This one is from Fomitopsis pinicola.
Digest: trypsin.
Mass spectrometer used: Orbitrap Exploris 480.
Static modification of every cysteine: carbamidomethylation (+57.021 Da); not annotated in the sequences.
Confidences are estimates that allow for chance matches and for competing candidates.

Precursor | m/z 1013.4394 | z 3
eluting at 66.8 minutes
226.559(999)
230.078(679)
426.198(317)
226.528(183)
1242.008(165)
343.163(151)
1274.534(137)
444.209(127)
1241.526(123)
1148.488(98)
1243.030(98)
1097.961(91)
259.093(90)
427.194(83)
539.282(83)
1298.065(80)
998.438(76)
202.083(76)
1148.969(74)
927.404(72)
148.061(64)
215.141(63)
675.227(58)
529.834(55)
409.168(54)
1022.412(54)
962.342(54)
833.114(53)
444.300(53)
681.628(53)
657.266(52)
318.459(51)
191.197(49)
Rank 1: DNLTLWTSDMQESDKPGEKEDEAAAEE
How sure: 0.90
Monoisotopic mass: 3037.2982 Da; Error: -0.6 ppm; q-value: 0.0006; Source protein: 14-3-3 domain-containing protein (FOMPIDRAFT_1031284, S8E5Z7); Precursor neutral mass: 3037.296 Da
Explained peaks:
148.061 → y1
202.083 → a2
215.141 → int LT
230.078 → b2
259.093 → y2-H2O
343.163 → b3
426.198 → b4-H2O
444.209 → b4
539.282 → b5-H2O
1097.961 → y20^2+
1148.488 → y21^2+
1241.526 → y22^2+
1274.534 → y12
1298.065 → y23^2+